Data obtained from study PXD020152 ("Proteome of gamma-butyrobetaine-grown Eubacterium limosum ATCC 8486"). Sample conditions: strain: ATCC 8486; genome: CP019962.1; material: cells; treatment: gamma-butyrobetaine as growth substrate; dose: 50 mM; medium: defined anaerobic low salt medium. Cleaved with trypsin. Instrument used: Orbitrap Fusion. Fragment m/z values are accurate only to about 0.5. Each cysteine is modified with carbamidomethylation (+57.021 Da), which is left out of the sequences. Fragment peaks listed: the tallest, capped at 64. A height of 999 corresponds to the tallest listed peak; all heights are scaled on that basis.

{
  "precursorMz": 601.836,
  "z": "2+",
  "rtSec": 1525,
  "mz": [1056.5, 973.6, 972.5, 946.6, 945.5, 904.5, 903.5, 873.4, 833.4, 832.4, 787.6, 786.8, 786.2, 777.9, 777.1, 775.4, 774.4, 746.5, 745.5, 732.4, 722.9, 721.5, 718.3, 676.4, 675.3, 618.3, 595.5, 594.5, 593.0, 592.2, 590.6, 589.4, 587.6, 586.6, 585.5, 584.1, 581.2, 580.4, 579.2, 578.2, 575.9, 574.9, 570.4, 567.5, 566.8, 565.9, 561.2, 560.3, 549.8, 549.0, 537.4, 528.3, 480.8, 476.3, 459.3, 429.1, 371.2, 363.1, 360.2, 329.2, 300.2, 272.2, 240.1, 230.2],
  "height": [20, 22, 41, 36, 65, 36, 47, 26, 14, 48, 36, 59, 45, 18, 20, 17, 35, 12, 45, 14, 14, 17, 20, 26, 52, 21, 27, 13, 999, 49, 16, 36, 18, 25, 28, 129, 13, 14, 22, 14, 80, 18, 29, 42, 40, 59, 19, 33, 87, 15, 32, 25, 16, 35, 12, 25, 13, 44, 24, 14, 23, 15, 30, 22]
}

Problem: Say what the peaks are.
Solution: 363.1 y3, 476.3 y4, 589.4 y5, 718.3 y6, 832.4 y7, 945.5 y8, 537.4 y9^2, 1056.5 b9, 240.1 b2-18, 230.2 a2, 593.0 p-18^2, 833.4 y7 M+1, 946.6 y8 M+1

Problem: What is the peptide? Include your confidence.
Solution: EKLNEILSEK, 99%